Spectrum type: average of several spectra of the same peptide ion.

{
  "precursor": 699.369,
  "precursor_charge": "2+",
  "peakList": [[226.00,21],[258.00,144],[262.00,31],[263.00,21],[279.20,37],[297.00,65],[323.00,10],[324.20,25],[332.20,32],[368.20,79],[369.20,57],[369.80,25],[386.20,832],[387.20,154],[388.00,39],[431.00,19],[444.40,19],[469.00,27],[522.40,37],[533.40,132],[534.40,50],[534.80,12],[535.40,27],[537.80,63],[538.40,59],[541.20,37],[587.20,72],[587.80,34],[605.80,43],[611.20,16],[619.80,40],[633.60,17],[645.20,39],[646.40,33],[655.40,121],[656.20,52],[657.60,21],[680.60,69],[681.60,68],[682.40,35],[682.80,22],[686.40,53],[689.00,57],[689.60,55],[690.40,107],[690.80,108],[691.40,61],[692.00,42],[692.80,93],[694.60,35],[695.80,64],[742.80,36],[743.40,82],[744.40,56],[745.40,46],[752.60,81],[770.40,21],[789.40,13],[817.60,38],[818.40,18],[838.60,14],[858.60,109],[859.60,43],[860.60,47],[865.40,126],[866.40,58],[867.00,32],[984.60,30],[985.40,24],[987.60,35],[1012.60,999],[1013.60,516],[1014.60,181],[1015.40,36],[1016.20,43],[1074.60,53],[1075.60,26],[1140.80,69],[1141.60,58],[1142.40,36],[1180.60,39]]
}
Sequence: Q(-17.03)IVSEDPLFKPAA, 99%
Modifications: cyclisation to pyroglutamate on Q1
Calculated mass: 1396.7238 Da
Matched intensity: 60%
Bonds covered: 8 of 12
Residues whose order the peaks leave open: Q1-V3, P11-A13
Peaks accounted for: 258.00 y(3), 324.20 b(3), 386.20 y(4), 387.20 y(4) 13C, 522.40 b(5)-H2O, 533.40 y(5), 534.40 y(5) 13C, 655.40 b(6), 690.80 precursor-H2O++, 743.40 y(7), 752.60 b(7), 858.60 y(8), 859.60 y(8) 13C, 865.40 b(8), 866.40 b(8) 13C, 987.60 y(9), 1012.60 b(9), 1013.60 b(9) 13C, 1074.60 y(10), 1075.60 y(10) 13C, 1140.80 b(10)

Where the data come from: The sample under study is from Danio rerio. Method used for fragmentation: CID. Fragment tolerance: 0.5 m/z.